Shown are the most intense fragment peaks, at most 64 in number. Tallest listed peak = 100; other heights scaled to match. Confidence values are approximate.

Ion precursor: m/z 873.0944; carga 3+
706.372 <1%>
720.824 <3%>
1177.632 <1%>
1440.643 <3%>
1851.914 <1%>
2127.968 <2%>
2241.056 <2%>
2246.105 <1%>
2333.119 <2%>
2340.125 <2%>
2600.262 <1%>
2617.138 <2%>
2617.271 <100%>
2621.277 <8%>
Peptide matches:
#1 GGGLSADAHHMTAPHPEGLGAYLVMK: 90%
Mods: none | Theoretical neutral mass: 2616.2577 Da | Precursor mass error: +1.4 ppm | Share of listed intensity explained: 91% | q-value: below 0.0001 | From protein: 3-oxoacyl-[acyl-carrier-protein] synthase 2 (fabF, A0A3M7TJD1) | Protein positions: 260-285 | Observed mass: 2616.261 Da
Identified fragments:
* 1177.632 = y11
* 706.372 = y13²⁺ +PH
* 1851.914 = y17
* 2246.105 = y21
* 2333.119 = y22 +S
* 1440.643 = b15
* 720.824 = b15²⁺
* 2127.968 = b22
* 2241.056 = b23 +L
* 2340.125 = b24 +V
* 2617.271 = p

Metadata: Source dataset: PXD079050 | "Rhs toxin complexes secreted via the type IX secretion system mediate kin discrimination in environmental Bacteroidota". Species: Chryseobacterium nematophagum. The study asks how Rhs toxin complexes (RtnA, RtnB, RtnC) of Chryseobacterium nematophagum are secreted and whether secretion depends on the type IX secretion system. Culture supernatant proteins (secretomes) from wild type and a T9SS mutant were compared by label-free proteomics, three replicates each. Overnight culture supernatants were filtered and proteins precipitated with TCA, then digested with trypsin by FASP. Peptides were run by nanoLC on a C18 Aurora column coupled to a timsTOF HT in DDA-PASEF mode. Experimental condition: material: culture supernatant (secreted proteins); genotype: wild type; time: overnight culture; extract: TCA precipitation. The sample was digested using trypsin. Data acquired on timsTOF HT.